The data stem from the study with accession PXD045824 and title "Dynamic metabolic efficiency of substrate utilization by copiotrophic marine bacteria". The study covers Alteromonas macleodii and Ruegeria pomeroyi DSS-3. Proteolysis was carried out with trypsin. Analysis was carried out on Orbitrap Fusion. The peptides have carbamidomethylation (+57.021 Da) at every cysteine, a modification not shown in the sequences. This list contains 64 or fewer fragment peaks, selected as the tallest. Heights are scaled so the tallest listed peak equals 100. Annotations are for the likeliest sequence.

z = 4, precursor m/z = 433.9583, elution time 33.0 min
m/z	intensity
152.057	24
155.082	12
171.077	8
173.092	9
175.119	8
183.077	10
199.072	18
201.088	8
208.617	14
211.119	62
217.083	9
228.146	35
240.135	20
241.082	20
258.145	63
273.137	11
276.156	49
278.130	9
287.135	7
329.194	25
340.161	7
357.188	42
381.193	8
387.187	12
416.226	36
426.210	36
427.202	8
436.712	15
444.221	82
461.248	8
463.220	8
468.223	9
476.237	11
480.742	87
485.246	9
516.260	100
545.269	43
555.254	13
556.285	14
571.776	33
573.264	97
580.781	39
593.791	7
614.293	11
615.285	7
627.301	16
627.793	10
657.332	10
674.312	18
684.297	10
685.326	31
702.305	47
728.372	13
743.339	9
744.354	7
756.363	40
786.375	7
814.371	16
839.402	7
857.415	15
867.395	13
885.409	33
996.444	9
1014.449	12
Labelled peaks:
173.092 → int(EA-CO)
183.077 → int(EA-H2O)
199.072 → int(ES-H2O)
201.088 → int(EA)
211.119 → b2-NH3
217.083 → int(ES)
228.146 → b2
258.145 → y2-H2O
276.156 → y2
278.130 → b5-H2O²⁺
287.135 → b5²⁺
329.194 → a3
340.161 → b3-NH3
357.188 → b3
381.193 → y6²⁺
387.187 → y3-H2O
416.226 → a4
426.210 → b4-H2O
436.712 → y7-NH3²⁺
444.221 → b4
476.237 → y4
480.742 → y8²⁺
485.246 → int(AQRE)
516.260 → y9²⁺
545.269 → a5
555.254 → b5-H2O
571.776 → y10-H2O²⁺
573.264 → b5
580.781 → y10²⁺
674.312 → a6
684.297 → b6-H2O
702.305 → b6
744.354 → y6-NH3
Likeliest peptide: ARESEEAAQREAEEK
Reliability: secure, 99%
Runners-up: none close
Elemental formula: C68H113N23O30; Calculated mass: 1731.8024 Da; Matched intensity: 71%; Protein match: Translation initiation factor IF-2 (infB, Q5LWL4); Position in protein: 86-100; Protein's organism: Ruegeria pomeroyi; Precursor neutral mass: 1731.804 Da; Stretches of unproven order: A1-R2, A8-Q9, R10-E11, A12-E13, E14-K15